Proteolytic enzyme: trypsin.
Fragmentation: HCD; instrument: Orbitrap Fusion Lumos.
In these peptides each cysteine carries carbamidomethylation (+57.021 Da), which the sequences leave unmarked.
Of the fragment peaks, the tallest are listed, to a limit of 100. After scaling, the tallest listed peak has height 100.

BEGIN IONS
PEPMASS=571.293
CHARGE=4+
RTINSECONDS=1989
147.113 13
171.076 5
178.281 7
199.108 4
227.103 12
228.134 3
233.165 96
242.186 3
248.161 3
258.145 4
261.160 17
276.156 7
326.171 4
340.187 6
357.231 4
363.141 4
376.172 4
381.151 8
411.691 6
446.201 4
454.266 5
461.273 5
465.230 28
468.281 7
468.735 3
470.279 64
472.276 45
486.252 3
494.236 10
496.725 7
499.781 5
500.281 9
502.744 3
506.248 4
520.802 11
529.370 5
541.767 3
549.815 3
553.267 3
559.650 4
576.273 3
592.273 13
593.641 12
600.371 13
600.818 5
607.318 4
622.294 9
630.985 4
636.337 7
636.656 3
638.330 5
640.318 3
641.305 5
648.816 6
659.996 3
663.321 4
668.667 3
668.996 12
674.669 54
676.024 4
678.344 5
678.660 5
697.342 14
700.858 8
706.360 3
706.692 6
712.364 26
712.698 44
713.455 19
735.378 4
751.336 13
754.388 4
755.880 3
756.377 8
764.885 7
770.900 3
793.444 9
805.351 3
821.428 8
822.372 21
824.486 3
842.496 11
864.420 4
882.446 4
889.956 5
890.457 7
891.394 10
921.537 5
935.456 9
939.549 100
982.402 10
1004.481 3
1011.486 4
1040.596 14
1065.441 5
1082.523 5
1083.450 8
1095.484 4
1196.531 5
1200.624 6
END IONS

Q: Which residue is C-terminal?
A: Lysine, symbol K.

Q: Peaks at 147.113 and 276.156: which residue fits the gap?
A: Gap 129.043: glutamate (E), residue mass 129.043.

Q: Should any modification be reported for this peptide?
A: No, none to report.

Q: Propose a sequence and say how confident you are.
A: FLNEHLQEACTPELKPVEK
Estimated probability: 99%
Runners-up: none close

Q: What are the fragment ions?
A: 147.113 [y1], 276.156 [y2], 472.276 [y4], 600.371 [y5], 713.455 [y6], 357.231 [y6^2+], 842.496 [y7], 939.549 [y8], 470.279 [y8^2+], 1040.596 [y9], 520.802 [y9^2+], 1200.624 [y10], 600.818 [y10^2+], 636.337 [y11^2+], 700.858 [y12^2+], 764.885 [y13^2+], 821.428 [y14^2+], 889.956 [y15^2+], 593.641 [y15^3+], 674.669 [y17^3+], 712.364 [y18^3+], 261.160 [b2], 641.305 [b5], 754.388 [b6], 882.446 [b7], 1011.486 [b8], 506.248 [b8^2+], 1082.523 [b9], 541.767 [b9^2+], 258.145 [y2-H2O], 454.266 [y4-H2O], 824.486 [y7-H2O], 921.537 [y8-H2O], 461.273 [y8-H2O^2+], 755.880 [y13-H2O^2+], 756.377 [y13-NH3^2+], 233.165 [a2], 199.108 [int(TP)], 227.103 [int(PE)], 228.134 [int(LN)], 242.186 [int(LK)], 326.171 [int(PVE)], 340.187 [int(PEL)], 363.141 [int(NEH-H2O)], 381.151 [int(NEH)], 468.281 [int(PELK)], 494.236 [int(LNEH)], 712.698 [y18^3+ 13C], 890.457 [y15^2+ 13C]

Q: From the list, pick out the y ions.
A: y1, y2, y4, y5, y6, y7, y8, y9, y10, y11, y12, y13, y14, y15, y17 and y18.

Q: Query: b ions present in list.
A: b2, b5, b6, b7, b8 and b9.

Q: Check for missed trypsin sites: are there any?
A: No missed sites.